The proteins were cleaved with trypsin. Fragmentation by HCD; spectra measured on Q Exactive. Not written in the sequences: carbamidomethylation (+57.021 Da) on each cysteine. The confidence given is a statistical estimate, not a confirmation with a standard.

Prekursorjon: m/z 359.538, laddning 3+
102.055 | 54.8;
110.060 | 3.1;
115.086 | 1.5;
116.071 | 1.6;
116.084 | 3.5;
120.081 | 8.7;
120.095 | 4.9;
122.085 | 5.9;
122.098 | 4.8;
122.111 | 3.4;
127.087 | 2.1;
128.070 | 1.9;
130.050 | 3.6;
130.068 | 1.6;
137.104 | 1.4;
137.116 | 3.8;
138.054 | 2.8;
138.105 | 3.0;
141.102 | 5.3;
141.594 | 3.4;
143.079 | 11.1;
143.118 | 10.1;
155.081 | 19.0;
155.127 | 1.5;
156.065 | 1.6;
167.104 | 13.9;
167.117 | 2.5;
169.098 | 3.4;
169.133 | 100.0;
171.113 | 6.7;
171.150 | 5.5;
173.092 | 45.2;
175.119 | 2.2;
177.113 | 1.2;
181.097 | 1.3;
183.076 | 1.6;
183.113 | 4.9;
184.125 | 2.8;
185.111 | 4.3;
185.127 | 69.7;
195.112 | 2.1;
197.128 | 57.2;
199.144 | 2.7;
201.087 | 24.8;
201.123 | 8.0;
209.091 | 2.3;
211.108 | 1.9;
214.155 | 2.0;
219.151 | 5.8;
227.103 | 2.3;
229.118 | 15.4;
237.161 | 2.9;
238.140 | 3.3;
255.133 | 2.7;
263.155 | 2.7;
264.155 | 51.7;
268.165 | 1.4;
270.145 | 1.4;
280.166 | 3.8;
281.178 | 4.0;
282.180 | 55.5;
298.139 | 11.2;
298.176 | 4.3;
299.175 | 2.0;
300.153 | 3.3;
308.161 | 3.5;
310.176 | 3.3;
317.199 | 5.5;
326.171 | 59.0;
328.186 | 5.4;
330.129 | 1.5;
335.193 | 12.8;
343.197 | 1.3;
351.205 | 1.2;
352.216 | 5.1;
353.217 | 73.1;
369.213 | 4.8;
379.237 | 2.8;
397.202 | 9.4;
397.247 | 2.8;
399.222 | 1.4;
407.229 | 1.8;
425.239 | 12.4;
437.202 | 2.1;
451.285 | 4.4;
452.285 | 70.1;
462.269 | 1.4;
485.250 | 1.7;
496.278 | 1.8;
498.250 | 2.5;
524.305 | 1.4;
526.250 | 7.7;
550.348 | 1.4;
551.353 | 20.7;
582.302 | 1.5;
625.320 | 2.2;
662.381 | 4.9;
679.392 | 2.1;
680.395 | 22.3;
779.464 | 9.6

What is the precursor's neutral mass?
First m/z − 1.00728, then × 3: 1075.592 Da.

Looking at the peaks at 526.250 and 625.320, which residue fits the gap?
Subtraction gives 99.070, which matches the residue mass of valine (V) (99.068).

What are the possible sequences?
AEPVEVVAPR[Label:13C(6)15N(4)]
Confidence in the match: very strong

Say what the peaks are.
102.055 E immonium, 141.102 int(AP-CO), 141.594 y2 2+, 143.118 int(VA-CO), 167.117 y1-H2O, 169.098 int(AP), 169.133 int(PV-CO), 171.113 int(VA), 171.150 int(VV-CO), 173.092 a2, 177.113 y3 2+, 183.076 b2-H2O, 185.127 y1, 197.128 int(PV), 199.144 int(VV), 201.087 b2, 201.123 int(VE-CO), 209.091 int(EP-H2O), 211.108 int(VE-H2O), 227.103 int(EP), 229.118 int(VE), 268.165 int(VAP), 270.145 a3, 282.180 y2, 298.139 b3, 308.161 int(EPV-H2O), 310.176 int(VEV-H2O), 326.171 int(EPV), 328.186 int(VEV), 353.217 y3, 399.222 int(EVVA), 425.239 int(PVEV), 452.285 y4, 524.305 int(PVEVV), 526.250 b5, 551.353 y5, 625.320 b6, 662.381 y6-H2O, 680.395 y6, 779.464 y7

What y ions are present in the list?
y1, y2, y3, y4, y5, y6 and y7.

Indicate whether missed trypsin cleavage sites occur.
Zero.